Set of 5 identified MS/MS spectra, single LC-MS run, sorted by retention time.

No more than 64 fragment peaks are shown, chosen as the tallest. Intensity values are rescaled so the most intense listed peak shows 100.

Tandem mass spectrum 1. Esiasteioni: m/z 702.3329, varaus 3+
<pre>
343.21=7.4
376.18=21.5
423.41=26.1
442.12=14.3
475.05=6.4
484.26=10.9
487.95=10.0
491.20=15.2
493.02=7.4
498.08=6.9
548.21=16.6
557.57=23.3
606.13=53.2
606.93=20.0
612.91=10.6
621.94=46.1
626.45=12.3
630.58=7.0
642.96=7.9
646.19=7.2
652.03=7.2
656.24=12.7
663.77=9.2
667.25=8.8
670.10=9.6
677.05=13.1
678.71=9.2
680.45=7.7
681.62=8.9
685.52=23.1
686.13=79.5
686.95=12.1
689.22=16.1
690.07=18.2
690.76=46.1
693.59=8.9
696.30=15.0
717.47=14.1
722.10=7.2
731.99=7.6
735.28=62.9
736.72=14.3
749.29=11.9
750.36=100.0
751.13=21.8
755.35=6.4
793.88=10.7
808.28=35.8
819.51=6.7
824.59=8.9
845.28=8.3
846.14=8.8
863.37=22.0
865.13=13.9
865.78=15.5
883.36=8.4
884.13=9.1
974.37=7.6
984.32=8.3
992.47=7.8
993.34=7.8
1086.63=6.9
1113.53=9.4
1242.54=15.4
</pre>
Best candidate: [TMT6plex]-HMQEQTEEQEDDK[TMT6plex] (99%)
Peak labels:
<pre>
343.21=7.4 ?
376.18=21.5 y(1)
423.41=26.1 ?
442.12=14.3 b(5)²⁺
475.05=6.4 ?
484.26=10.9 ?
487.95=10.0 ?
491.20=15.2 y(2)
493.02=7.4 ?
498.08=6.9 b(2)
548.21=16.6 b(7)-H2O²⁺
557.57=23.3 ?
606.13=53.2 y(3)
606.93=20.0 ?
612.91=10.6 b(8)-H2O²⁺
621.94=46.1 b(8)²⁺
626.45=12.3 ?
630.58=7.0 ?
642.96=7.9 ?
646.19=7.2 ?
652.03=7.2 ?
656.24=12.7 ?
663.77=9.2 ?
667.25=8.8 ?
670.10=9.6 ?
677.05=13.1 ?
678.71=9.2 ?
680.45=7.7 ?
681.62=8.9 ?
685.52=23.1 ?
686.13=79.5 b(9)²⁺
686.95=12.1 ?
689.22=16.1 ?
690.07=18.2 ?
690.76=46.1 ?
693.59=8.9 ?
696.30=15.0 precursor-H2O³⁺
717.47=14.1 ?
722.10=7.2 ?
731.99=7.6 ?
735.28=62.9 y(4)
736.72=14.3 ?
749.29=11.9 ?
750.36=100.0 b(10)²⁺
751.13=21.8 ?
755.35=6.4 b(4)
793.88=10.7 ?
808.28=35.8 b(11)²⁺
819.51=6.7 ?
824.59=8.9 ?
845.28=8.3 ?
846.14=8.8 ?
863.37=22.0 y(5)
865.13=13.9 ?
865.78=15.5 b(12)²⁺
883.36=8.4 b(5)
884.13=9.1 ?
974.37=7.6 y(6)-H2O
984.32=8.3 b(6)
992.47=7.8 y(6)
993.34=7.8 ?
1086.63=6.9 ?
1113.53=9.4 b(7)
1242.54=15.4 b(8)
</pre>

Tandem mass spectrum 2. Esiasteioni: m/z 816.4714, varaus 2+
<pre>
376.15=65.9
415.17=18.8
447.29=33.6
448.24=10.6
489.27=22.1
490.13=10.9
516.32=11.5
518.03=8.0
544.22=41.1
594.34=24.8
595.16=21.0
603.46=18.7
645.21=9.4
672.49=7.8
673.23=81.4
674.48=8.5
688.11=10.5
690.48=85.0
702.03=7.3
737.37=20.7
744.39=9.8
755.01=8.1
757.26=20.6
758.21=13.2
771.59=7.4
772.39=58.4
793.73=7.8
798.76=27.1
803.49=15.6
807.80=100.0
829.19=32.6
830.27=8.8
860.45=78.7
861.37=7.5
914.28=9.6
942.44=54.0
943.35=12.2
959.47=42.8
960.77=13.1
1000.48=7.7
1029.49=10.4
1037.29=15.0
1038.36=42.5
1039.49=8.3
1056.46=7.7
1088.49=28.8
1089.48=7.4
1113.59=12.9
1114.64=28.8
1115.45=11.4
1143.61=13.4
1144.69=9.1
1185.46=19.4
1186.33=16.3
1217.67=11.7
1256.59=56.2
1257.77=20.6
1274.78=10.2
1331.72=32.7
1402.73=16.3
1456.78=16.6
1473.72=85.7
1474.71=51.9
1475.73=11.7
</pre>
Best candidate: [TMT6plex]-ANEEVGISNLK[TMT6plex] (99%)
Peak labels:
<pre>
376.15=65.9 y(1)
415.17=18.8 b(2)
447.29=33.6 ?
448.24=10.6 ?
489.27=22.1 y(2)
490.13=10.9 ?
516.32=11.5 a(3)
518.03=8.0 ?
544.22=41.1 b(3)
594.34=24.8 ?
595.16=21.0 ?
603.46=18.7 y(3)
645.21=9.4 a(4)
672.49=7.8 y(4)-H2O
673.23=81.4 b(4)
674.48=8.5 ?
688.11=10.5 ?
690.48=85.0 y(4)
702.03=7.3 ?
737.37=20.7 ?
744.39=9.8 ?
755.01=8.1 ?
757.26=20.6 ?
758.21=13.2 ?
771.59=7.4 ?
772.39=58.4 b(5)
793.73=7.8 ?
798.76=27.1 ?
803.49=15.6 y(5)
807.80=100.0 precursor-H2O²⁺
829.19=32.6 ?
830.27=8.8 ?
860.45=78.7 y(6)
861.37=7.5 y(6)+i
914.28=9.6 ?
942.44=54.0 b(7)
943.35=12.2 b(7)+i
959.47=42.8 y(7)
960.77=13.1 ?
1000.48=7.7 ?
1029.49=10.4 b(8)
1037.29=15.0 ?
1038.36=42.5 ?
1039.49=8.3 ?
1056.46=7.7 ?
1088.49=28.8 y(8)
1089.48=7.4 y(8)+i
1113.59=12.9 ?
1114.64=28.8 ?
1115.45=11.4 ?
1143.61=13.4 b(9)
1144.69=9.1 b(9)+i
1185.46=19.4 ?
1186.33=16.3 ?
1217.67=11.7 y(9)
1256.59=56.2 b(10)
1257.77=20.6 b(10)+i
1274.78=10.2 ?
1331.72=32.7 y(10)
1402.73=16.3 ?
1456.78=16.6 ?
1473.72=85.7 ?
1474.71=51.9 ?
1475.73=11.7 ?
</pre>

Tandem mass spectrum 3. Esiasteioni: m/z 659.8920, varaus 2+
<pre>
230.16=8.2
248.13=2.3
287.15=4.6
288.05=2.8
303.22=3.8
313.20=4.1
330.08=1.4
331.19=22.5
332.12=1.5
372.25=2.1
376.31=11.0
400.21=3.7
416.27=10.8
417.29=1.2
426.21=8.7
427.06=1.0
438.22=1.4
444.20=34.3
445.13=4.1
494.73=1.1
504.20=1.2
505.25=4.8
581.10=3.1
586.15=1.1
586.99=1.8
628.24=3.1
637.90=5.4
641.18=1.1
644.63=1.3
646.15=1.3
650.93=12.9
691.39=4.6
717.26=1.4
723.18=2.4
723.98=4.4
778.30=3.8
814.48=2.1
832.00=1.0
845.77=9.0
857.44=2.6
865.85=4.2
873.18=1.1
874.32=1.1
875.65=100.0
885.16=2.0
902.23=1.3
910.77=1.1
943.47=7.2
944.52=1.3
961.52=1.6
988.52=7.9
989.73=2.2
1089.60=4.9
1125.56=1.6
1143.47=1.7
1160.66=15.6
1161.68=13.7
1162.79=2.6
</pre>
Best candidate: [TMT6plex]-TIPSWEK[TMT6plex] (99%)
Peak labels:
<pre>
230.16=8.2 ?
248.13=2.3 ?
287.15=4.6 ?
288.05=2.8 ?
303.22=3.8 a(1)
313.20=4.1 ?
330.08=1.4 ?
331.19=22.5 b(1)
332.12=1.5 ?
372.25=2.1 ?
376.31=11.0 y(1)
400.21=3.7 ?
416.27=10.8 a(2)
417.29=1.2 ?
426.21=8.7 b(2)-H2O
427.06=1.0 b(2)-H2O+i
438.22=1.4 ?
444.20=34.3 b(2)
445.13=4.1 b(2)+i
494.73=1.1 ?
504.20=1.2 ?
505.25=4.8 y(2)
581.10=3.1 ?
586.15=1.1 ?
586.99=1.8 ?
628.24=3.1 b(4)
637.90=5.4 ?
641.18=1.1 ?
644.63=1.3 ?
646.15=1.3 ?
650.93=12.9 precursor-H2O²⁺
691.39=4.6 y(3)
717.26=1.4 ?
723.18=2.4 ?
723.98=4.4 ?
778.30=3.8 y(4)
814.48=2.1 b(5)
832.00=1.0 ?
845.77=9.0 ?
857.44=2.6 y(5)-H2O
865.85=4.2 ?
873.18=1.1 ?
874.32=1.1 ?
875.65=100.0 y(5)
885.16=2.0 ?
902.23=1.3 ?
910.77=1.1 ?
943.47=7.2 b(6)
944.52=1.3 b(6)+i
961.52=1.6 ?
988.52=7.9 y(6)
989.73=2.2 ?
1089.60=4.9 ?
1125.56=1.6 ?
1143.47=1.7 ?
1160.66=15.6 ?
1161.68=13.7 ?
1162.79=2.6 ?
</pre>

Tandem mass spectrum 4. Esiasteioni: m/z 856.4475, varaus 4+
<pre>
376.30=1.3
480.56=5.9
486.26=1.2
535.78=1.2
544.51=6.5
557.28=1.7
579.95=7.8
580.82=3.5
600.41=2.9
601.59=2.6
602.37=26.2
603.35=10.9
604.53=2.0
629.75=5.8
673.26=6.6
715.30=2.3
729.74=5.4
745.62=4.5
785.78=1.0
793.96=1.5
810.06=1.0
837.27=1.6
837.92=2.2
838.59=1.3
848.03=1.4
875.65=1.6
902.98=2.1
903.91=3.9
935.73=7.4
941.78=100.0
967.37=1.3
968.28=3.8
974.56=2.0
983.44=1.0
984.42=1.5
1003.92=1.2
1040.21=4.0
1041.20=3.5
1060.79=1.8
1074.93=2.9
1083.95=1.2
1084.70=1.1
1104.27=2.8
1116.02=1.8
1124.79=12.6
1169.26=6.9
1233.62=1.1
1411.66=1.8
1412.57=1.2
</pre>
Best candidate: [TMT6plex]-QLEDPNGSFSNAEMSELSVAQK[TMT6plex]PEK[TMT6plex] (99%)
Peak labels:
<pre>
376.30=1.3 ?
480.56=5.9 y(4)²⁺
486.26=1.2 ?
535.78=1.2 ?
544.51=6.5 y(5)²⁺
557.28=1.7 ?
579.95=7.8 y(6)²⁺
580.82=3.5 ?
600.41=2.9 b(3)
601.59=2.6 ?
602.37=26.2 y(3)
603.35=10.9 y(3)+i
604.53=2.0 ?
629.75=5.8 y(7)²⁺
673.26=6.6 y(8)²⁺
715.30=2.3 b(4)
729.74=5.4 y(9)²⁺
745.62=4.5 b(12)²⁺
785.78=1.0 ?
793.96=1.5 ?
810.06=1.0 ?
837.27=1.6 ?
837.92=2.2 ?
838.59=1.3 ?
848.03=1.4 ?
875.65=1.6 ?
902.98=2.1 y(12)²⁺
903.91=3.9 ?
935.73=7.4 ?
941.78=100.0 y(22)³⁺
967.37=1.3 ?
968.28=3.8 ?
974.56=2.0 ?
983.44=1.0 ?
984.42=1.5 ?
1003.92=1.2 ?
1040.21=4.0 b(17)²⁺
1041.20=3.5 ?
1060.79=1.8 ?
1074.93=2.9 ?
1083.95=1.2 ?
1084.70=1.1 ?
1104.27=2.8 ?
1116.02=1.8 ?
1124.79=12.6 ?
1169.26=6.9 ?
1233.62=1.1 ?
1411.66=1.8 ?
1412.57=1.2 ?
</pre>

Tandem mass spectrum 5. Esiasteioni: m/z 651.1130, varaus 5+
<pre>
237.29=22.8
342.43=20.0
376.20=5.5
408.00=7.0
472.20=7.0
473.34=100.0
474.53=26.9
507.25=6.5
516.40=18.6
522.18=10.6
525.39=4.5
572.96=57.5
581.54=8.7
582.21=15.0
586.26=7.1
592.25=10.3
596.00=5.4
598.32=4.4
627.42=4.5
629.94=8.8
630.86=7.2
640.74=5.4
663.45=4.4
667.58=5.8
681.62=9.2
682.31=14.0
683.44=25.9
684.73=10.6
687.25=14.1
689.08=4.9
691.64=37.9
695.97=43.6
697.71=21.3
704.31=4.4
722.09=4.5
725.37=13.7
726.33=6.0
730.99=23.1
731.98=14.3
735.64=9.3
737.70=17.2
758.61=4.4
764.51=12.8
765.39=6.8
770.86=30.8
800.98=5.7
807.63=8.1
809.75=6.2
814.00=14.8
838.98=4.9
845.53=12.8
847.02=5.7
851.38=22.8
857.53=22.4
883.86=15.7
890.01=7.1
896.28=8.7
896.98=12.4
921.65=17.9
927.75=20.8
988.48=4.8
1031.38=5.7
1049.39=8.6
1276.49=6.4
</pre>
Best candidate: [TMT6plex]-EEEEDSTIEASDQVSDDTVEMPLPK[TMT6plex] (90%)
Peak labels:
<pre>
237.29=22.8 y(2)²⁺
342.43=20.0 y(4)²⁺
376.20=5.5 y(1)
408.00=7.0 y(5)²⁺
472.20=7.0 y(6)²⁺
473.34=100.0 y(2)
474.53=26.9 y(2)+i
507.25=6.5 ?
516.40=18.6 ?
522.18=10.6 ?
525.39=4.5 ?
572.96=57.5 ?
581.54=8.7 ?
582.21=15.0 ?
586.26=7.1 y(3)
592.25=10.3 ?
596.00=5.4 ?
598.32=4.4 ?
627.42=4.5 ?
629.94=8.8 y(9)²⁺
630.86=7.2 ?
640.74=5.4 ?
663.45=4.4 ?
667.58=5.8 ?
681.62=9.2 ?
682.31=14.0 ?
683.44=25.9 y(4)
684.73=10.6 ?
687.25=14.1 ?
689.08=4.9 ?
691.64=37.9 ?
695.97=43.6 ?
697.71=21.3 ?
704.31=4.4 ?
722.09=4.5 ?
725.37=13.7 b(11)²⁺
726.33=6.0 ?
730.99=23.1 y(11)²⁺
731.98=14.3 ?
735.64=9.3 ?
737.70=17.2 ?
758.61=4.4 ?
764.51=12.8 ?
765.39=6.8 ?
770.86=30.8 ?
800.98=5.7 ?
807.63=8.1 ?
809.75=6.2 ?
814.00=14.8 ?
838.98=4.9 ?
845.53=12.8 ?
847.02=5.7 b(13)²⁺
851.38=22.8 ?
857.53=22.4 ?
883.86=15.7 ?
890.01=7.1 ?
896.28=8.7 b(14)²⁺
896.98=12.4 ?
921.65=17.9 ?
927.75=20.8 ?
988.48=4.8 b(16)-H2O²⁺
1031.38=5.7 b(7)-H2O
1049.39=8.6 b(7)
1276.49=6.4 ?
</pre>

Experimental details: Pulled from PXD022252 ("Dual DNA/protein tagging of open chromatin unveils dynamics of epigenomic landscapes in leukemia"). The sample material stems from Homo sapiens. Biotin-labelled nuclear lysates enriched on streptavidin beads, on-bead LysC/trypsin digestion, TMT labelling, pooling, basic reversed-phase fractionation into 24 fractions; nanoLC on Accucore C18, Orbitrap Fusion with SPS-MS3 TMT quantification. Proteins were subjected to digestion with trypsin. Acquired on LTQ Orbitrap with CID. Fragment m/z values are accurate only to about 0.5.